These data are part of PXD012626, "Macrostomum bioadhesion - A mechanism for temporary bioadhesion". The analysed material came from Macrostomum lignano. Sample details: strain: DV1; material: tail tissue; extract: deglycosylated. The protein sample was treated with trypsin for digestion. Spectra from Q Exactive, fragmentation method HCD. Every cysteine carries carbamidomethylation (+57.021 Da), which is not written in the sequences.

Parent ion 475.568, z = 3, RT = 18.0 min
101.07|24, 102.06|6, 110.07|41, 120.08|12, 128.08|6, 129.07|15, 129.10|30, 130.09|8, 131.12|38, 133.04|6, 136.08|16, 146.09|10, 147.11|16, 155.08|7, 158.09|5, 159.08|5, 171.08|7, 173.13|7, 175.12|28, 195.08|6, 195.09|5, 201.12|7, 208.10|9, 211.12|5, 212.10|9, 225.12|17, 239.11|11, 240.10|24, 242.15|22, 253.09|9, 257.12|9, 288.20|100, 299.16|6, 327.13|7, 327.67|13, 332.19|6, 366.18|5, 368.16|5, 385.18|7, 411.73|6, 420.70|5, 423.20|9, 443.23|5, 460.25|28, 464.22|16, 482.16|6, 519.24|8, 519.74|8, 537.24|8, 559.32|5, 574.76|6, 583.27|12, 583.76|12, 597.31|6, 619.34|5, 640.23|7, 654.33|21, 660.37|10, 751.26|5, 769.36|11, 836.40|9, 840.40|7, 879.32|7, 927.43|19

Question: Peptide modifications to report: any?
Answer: No, nothing to report.

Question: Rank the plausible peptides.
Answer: LQQQSADGHGDLR (prob. 99%)

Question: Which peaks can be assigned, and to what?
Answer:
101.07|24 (Q immonium), 102.06|6 (n/a), 110.07|41 (H immonium), 120.08|12 (n/a), 128.08|6 (n/a), 129.07|15 (n/a), 129.10|30 (n/a), 130.09|8 (n/a), 131.12|38 (n/a), 133.04|6 (n/a), 136.08|16 (n/a), 146.09|10 (n/a), 147.11|16 (n/a), 155.08|7 (n/a), 158.09|5 (y1-NH3), 159.08|5 (int SA), 171.08|7 (n/a), 173.13|7 (n/a), 175.12|28 (y1), 195.08|6 (n/a), 195.09|5 (int GH), 201.12|7 (n/a), 208.10|9 (n/a), 211.12|5 (n/a), 212.10|9 (n/a), 225.12|17 (b2-NH3), 239.11|11 (n/a), 240.10|24 (n/a), 242.15|22 (b2), 253.09|9 (n/a), 257.12|9 (int QQ), 288.20|100 (y2), 299.16|6 (y5++), 327.13|7 (n/a), 327.67|13 (y6++), 332.19|6 (n/a), 366.18|5 (n/a), 368.16|5 (n/a), 385.18|7 (y7++), 411.73|6 (n/a), 420.70|5 (y8++), 423.20|9 (int HGDL), 443.23|5 (y4-NH3), 460.25|28 (y4), 464.22|16 (y9++), 482.16|6 (n/a), 519.24|8 (y10-H2O++), 519.74|8 (y10-NH3++), 537.24|8 (n/a), 559.32|5 (n/a), 574.76|6 (n/a), 583.27|12 (y11-H2O++), 583.76|12 (y11-NH3++), 597.31|6 (y5), 619.34|5 (n/a), 640.23|7 (n/a), 654.33|21 (y6), 660.37|10 (n/a), 751.26|5 (n/a), 769.36|11 (y7), 836.40|9 (n/a), 840.40|7 (y8), 879.32|7 (n/a), 927.43|19 (y9)